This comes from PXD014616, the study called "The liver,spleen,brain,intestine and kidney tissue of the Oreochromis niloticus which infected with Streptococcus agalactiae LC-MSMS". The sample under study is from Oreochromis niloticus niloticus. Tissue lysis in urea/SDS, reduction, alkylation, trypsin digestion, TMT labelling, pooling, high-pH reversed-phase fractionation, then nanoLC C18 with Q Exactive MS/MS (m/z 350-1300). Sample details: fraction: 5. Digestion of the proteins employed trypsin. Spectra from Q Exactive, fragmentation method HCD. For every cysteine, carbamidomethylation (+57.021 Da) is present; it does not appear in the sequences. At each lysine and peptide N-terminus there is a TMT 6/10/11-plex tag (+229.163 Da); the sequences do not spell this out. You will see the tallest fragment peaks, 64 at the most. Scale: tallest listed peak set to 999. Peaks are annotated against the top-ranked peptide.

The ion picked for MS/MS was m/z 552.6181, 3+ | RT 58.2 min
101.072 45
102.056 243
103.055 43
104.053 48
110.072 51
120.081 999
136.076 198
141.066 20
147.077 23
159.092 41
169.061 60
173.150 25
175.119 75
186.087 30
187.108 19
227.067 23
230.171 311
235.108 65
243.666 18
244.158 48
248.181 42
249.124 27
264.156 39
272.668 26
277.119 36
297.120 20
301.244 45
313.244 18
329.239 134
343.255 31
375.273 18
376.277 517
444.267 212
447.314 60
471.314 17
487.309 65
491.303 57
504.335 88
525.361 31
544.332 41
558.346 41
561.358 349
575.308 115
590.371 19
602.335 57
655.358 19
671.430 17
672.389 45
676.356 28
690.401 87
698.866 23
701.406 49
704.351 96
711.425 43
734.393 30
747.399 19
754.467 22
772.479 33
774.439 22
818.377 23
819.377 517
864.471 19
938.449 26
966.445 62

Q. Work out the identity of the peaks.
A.
376.277 → y1+ +K
504.335 → y2+ +Q
561.358 → y3+ +G
690.401 → y4+ +E
329.239 → b1+ +V
444.267 → b2+ +D
575.308 → b3+ +M
704.351 → b4+ +E
819.377 → b5+ +D
966.445 → b6+ +F
487.309 → y2-NH3+
244.158 → y2-NH3++
544.332 → y3-NH3+
272.668 → y3-NH3++
672.389 → y4-H2O+
301.244 → a1+
676.356 → a4+
938.449 → a6+
186.087 → int. GQ
249.124 → int. FE-CO
277.119 → int. FE
101.072 → imm(Q)
102.056 → imm(E)
104.053 → imm(M)
120.081 → imm(F)
230.171 → whole tag

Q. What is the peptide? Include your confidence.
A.
  VDMEDFEGQK (0.99)

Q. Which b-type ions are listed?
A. b1, b2, b3, b4, b5 and b6.

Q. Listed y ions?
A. y1, y2, y3 and y4.